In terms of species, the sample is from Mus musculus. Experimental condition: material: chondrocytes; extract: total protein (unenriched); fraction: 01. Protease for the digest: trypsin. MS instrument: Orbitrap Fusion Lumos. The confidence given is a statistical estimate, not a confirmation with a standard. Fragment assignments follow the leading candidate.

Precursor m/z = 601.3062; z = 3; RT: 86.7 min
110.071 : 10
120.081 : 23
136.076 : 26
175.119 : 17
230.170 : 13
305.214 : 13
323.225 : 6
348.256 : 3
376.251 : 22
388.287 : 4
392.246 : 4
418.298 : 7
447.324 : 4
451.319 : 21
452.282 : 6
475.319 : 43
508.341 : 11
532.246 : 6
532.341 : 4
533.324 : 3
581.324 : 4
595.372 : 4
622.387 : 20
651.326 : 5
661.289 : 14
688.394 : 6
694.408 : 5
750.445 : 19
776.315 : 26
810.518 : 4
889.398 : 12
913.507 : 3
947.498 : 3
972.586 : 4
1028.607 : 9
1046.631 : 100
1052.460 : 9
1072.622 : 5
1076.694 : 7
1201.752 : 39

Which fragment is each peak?
y1 +R	175.119
y4 +NQD	532.246
y5 +E	661.289
y6 +D	776.315
y7 +I	889.398
y8 +Y	1052.460
b1 +[TMTpro]-A	376.251
b2 +V	475.319
b3 +F	622.387
b4 +Q	750.445
b5 +Y	913.507
a1	348.256
a2	447.324
imm(F)	120.081
imm(Y)	136.076
intact tag	305.214

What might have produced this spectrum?
[TMTpro]-AVFQYIDENQDR (0.99)

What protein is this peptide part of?
Cytosolic non-specific dipeptidase (Cndp2, Q9D1A2), residues 6 to 17.

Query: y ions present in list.
y1, y4, y5, y6, y7 and y8.

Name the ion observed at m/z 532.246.
That peak, m/z 532.246, is y4: the last 4 residues (NQDR), charge 1+.